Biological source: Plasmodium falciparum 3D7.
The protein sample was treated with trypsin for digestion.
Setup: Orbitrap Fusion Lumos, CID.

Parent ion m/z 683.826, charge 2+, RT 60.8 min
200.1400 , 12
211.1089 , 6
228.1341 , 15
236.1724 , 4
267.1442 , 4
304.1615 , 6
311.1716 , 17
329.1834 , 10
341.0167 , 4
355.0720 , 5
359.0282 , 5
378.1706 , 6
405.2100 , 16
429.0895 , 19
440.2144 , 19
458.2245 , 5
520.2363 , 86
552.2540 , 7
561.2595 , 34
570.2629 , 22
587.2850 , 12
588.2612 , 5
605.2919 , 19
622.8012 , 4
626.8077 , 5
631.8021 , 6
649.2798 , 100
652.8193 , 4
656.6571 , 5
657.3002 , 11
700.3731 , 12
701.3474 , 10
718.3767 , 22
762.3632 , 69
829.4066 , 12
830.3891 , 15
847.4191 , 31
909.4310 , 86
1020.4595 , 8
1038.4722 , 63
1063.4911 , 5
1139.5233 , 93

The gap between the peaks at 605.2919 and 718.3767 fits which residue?
Subtraction gives 113.0848, which matches the residue mass of leucine or isoleucine (L/I) (113.0841).

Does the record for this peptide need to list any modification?
Yes, it bears deamidation on N8.

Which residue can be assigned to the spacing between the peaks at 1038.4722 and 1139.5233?
gap=101.0511; residue=threonine (T); residue mass=101.0477

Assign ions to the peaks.
200.1400 -> a2 | 211.1089 -> b2-17 | 228.1341 -> b2 | 304.1615 -> y2 | 311.1716 -> b3-18 | 329.1834 -> b3 | 405.2100 -> y3 | 440.2144 -> b4-18 | 458.2245 -> b4 | 520.2363 -> y4 | 561.2595 -> y9-18^2 | 570.2629 -> y9^2 | 587.2850 -> b5-18 | 588.2612 -> b5-17 | 605.2919 -> b5 | 626.8077 -> y10^2 | 649.2798 -> y5 | 700.3731 -> b6-18 | 701.3474 -> b6-17 | 718.3767 -> b6 | 762.3632 -> y6 | 829.4066 -> b7-18 | 830.3891 -> b7-17 | 847.4191 -> b7 | 909.4310 -> y7 | 1020.4595 -> y8-18 | 1038.4722 -> y8 | 1063.4911 -> b9 | 1139.5233 -> y9

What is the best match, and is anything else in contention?
NLTEFLEN(deam)TER - high, 99%

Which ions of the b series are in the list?
b2, b3, b4, b5, b6, b7 and b9.